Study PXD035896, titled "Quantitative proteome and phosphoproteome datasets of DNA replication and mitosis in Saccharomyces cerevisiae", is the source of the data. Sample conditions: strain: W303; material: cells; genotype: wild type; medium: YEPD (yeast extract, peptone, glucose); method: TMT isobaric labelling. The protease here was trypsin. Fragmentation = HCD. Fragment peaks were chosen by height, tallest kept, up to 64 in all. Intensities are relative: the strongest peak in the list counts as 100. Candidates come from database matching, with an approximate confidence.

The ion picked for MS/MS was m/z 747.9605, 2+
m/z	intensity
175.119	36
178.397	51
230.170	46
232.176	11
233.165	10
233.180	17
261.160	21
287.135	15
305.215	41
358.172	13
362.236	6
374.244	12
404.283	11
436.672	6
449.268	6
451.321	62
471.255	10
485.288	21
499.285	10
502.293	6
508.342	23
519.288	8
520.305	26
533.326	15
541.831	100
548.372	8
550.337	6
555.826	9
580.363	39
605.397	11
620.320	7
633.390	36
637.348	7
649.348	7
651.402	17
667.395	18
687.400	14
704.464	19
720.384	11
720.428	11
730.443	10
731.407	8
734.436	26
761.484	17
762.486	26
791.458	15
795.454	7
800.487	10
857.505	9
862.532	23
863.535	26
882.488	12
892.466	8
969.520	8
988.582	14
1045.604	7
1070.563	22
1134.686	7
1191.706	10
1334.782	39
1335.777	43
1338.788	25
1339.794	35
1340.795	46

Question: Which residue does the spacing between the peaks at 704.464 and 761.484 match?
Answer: Taking the difference yields 57.020, in agreement with glycine (G), residue mass 57.021.

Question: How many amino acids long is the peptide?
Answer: 10 amino acid residues.

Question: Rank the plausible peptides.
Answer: {"[TMTpro]-GSAITGPVGK[TMTpro]": "99%"}

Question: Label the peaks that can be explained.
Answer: 305.215 intact tag, 362.236 b1, 449.268 b2, 451.321 y1, 502.293 b3-H2O, 508.342 y2, 520.305 b3, 605.397 a4, 633.390 b4, 704.464 y4, 734.436 b5, 761.484 y5, 791.458 b6, 862.532 y6

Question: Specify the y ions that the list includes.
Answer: y1, y2, y4, y5 and y6.

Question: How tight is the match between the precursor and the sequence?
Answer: The calculated value is m/z 747.9604, and the resulting error is +0.1 ppm.